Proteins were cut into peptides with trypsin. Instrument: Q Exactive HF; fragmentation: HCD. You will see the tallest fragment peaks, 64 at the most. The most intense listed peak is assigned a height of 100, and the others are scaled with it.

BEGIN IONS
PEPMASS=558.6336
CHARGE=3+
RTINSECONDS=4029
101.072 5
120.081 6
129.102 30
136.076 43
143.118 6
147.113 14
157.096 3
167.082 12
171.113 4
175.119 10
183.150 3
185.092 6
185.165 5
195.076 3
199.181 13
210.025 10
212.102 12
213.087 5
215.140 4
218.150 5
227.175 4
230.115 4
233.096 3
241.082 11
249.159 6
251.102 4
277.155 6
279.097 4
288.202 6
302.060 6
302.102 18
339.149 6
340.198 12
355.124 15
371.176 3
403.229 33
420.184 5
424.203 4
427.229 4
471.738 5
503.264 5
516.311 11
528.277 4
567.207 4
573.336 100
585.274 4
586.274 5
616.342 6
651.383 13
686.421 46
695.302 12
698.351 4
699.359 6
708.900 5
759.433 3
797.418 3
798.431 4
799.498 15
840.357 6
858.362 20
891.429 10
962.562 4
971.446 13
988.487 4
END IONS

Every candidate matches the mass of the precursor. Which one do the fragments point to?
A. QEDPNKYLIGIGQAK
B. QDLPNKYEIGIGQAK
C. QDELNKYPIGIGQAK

It's A: QEDPNKYLIGIGQAK.

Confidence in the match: 99%
Fragment ions: 101.072 is a1; 129.102 is y1-H2O; 136.076 is Y immonium; 143.118 is internal IG-CO; 147.113 is y1; 171.113 is internal IG; 185.092 is internal DP-CO; 199.181 is internal LI-CO; 212.102 is internal PN; 213.087 is internal DP; 218.150 is y2; 227.175 is internal LI; 230.115 is a2; 241.082 is b2-NH3; 249.159 is internal YL-CO; 277.155 is internal YL; 340.198 is internal PNK; 355.124 is b3-H2O; 403.229 is y4; 503.264 is internal PNKY; 516.311 is y5; 567.207 is b5-NH3; 573.336 is y6; 616.342 is internal PNKYL; 651.383 is y12 2+; 686.421 is y7; 695.302 is b6-NH3; 708.900 is y13 2+; 799.498 is y8; 858.362 is b7-NH3; 962.562 is y9; 971.446 is b8-NH3; 988.487 is b8